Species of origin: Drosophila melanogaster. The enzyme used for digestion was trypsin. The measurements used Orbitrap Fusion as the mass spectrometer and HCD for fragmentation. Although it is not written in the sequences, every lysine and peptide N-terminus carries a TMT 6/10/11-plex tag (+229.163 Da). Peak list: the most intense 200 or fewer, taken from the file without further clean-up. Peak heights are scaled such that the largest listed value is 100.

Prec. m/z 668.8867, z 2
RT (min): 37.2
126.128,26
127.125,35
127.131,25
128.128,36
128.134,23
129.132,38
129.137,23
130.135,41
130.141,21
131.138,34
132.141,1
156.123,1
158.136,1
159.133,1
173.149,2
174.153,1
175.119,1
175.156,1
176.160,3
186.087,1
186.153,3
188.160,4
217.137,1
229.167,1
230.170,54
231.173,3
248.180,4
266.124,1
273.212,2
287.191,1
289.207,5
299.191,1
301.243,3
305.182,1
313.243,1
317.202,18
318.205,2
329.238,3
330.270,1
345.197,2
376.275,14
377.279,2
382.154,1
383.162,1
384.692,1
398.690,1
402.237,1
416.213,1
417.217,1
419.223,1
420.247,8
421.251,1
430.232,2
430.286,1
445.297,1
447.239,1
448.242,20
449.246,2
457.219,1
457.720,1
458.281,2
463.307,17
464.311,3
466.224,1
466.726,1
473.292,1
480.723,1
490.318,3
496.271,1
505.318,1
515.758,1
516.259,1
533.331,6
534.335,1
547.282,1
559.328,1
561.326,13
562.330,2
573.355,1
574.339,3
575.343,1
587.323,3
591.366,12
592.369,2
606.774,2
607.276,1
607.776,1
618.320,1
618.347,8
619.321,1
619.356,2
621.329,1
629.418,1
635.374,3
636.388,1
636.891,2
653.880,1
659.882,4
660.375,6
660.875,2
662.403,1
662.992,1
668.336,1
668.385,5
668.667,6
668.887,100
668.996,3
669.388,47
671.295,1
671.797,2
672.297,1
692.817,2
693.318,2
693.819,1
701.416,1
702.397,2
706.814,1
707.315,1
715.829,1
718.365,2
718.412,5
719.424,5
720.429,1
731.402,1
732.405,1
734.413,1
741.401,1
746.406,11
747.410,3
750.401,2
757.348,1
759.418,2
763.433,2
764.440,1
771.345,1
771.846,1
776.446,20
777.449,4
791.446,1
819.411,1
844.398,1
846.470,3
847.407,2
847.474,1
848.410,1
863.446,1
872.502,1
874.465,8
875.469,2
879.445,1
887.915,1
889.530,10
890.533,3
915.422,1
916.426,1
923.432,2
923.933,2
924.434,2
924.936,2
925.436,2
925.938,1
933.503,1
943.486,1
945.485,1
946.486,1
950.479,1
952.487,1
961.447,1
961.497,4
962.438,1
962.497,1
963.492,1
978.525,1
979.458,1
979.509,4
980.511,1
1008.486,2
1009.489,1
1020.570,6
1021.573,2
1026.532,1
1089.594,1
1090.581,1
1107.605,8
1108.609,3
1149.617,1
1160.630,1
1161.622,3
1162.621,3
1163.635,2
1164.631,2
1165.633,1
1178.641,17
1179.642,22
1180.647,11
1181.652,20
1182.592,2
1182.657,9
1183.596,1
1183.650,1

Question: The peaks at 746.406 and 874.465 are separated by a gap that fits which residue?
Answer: Delta = 128.059; match: glutamine (Q) (residue mass 128.059).

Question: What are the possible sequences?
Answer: SMLGQQSK (firm, 99%)

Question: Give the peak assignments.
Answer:
| m/z | ion |
|---|---|
| 376.28 | y1 +K |
| 463.31 | y2 +S |
| 591.37 | y3 +Q |
| 719.42 | y4 +Q |
| 776.45 | y5 +G |
| 889.53 | y6 +L |
| 1020.57 | y7 +M |
| 317.20 | b1 +S |
| 448.24 | b2 +M |
| 561.33 | b3 +L |
| 618.35 | b4 +G |
| 746.41 | b5 +Q |
| 874.47 | b6 +Q |
| 961.50 | b7 +S |
| 445.30 | y2-H2O |
| 573.36 | y3-H2O |
| 574.34 | y3-NH3 |
| 701.42 | y4-H2O |
| 702.40 | y4-NH3 |
| 759.42 | y5-NH3 |
| 872.50 | y6-NH3 |
| 430.23 | b2-H2O |
| 943.49 | b7-H2O |
| 289.21 | a1 |
| 420.25 | a2 |
| 533.33 | a3 |
| 718.41 | a5 |
| 846.47 | a6 |
| 933.50 | a7 |
| 659.88 | precursor-H2O^2+ |
| 660.38 | precursor-NH3^2+ |
| 668.89 | precursor^2+ |
| 186.09 | int. GQ |
| 230.17 | intact tag |
| 126.13 | tag reporter |
| 127.13 | tag reporter |
| 127.13 | tag reporter |
| 128.13 | tag reporter |
| 128.13 | tag reporter |
| 129.13 | tag reporter |
| 129.14 | tag reporter |
| 130.14 | tag reporter |
| 130.14 | tag reporter |
| 131.14 | tag reporter |
| 132.14 | tag reporter 13C |
| 231.17 | intact tag 13C |
| 318.21 | b1 13C |
| 377.28 | y1 13C |
| 421.25 | a2 13C |
| 449.25 | b2 13C |
| 464.31 | y2 13C |
| 534.34 | a3 13C |
| 562.33 | b3 13C |
| 575.34 | y3-NH3 13C |
| 592.37 | y3 13C |
| 619.36 | b4 13C |
| 660.88 | precursor-NH3^2+ 13C |
| 669.39 | precursor^2+ 13C |
| 720.43 | y4 13C |
| 747.41 | b5 13C |
| 777.45 | y5 13C |
| 847.47 | a6 13C |
| 875.47 | b6 13C |
| 890.53 | y6 13C |
| 962.50 | b7 13C |
| 963.49 | b7 13C2 |
| 1021.57 | y7 13C |

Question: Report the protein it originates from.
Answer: Endophilin B, isoform A (EndoB, Q8SYD9), residues 186 to 193.